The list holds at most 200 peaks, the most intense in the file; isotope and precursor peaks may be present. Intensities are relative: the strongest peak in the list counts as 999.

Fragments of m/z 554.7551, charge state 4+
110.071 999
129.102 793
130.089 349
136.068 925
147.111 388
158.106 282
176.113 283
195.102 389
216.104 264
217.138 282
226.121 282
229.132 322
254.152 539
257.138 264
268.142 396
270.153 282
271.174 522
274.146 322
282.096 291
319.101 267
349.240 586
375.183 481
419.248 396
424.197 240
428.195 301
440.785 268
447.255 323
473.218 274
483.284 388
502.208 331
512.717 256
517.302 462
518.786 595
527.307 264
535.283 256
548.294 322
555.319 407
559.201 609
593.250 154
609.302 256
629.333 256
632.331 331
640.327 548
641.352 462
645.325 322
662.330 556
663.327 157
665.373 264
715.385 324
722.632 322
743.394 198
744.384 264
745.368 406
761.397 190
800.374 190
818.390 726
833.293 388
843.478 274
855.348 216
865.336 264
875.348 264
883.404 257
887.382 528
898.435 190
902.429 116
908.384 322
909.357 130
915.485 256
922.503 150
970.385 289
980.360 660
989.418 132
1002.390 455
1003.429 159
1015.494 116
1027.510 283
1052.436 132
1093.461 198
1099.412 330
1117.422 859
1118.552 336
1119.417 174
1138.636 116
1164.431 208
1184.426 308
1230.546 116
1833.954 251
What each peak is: 419.248 y3, 548.294 y4, 662.330 y5, 761.397 y6, 915.485 y8, 887.382 b7, 1002.390 b8, 1117.422 b9, 271.174 y2-NH3, 743.394 y6-H2O, 744.384 y6-NH3, 898.435 y8-NH3, 1099.412 b9-H2O, 257.138 a2, 110.071 imm(H)
Putative peptide: HFSREDDDDLAPGVNEMIR
Certainty: 90%
Chemical formula: C92H142N28O34S | Monoisotopic mass: 2214.9964 Da | Share of listed intensity explained: 21% | Cleavages seen: 8 of 18 | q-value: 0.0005 | Organism: Corynebacterium glutamicum | Precursor neutral mass: 2214.991 Da | Stretches of unproven order: H1-D7, L10-A11, P12-G13, M17-R19

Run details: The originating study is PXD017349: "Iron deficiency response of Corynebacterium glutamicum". The sample originates from Corynebacterium glutamicum ATCC 13032. Sample conditions: strain: ATCC 13032; genotype: wild type; material: cells; medium: glucose minimal medium; time: late exponential phase; treatment: regular iron; dose: 36 µM iron. Protease: trypsin. The mass spectrometer was TripleTOF 6600.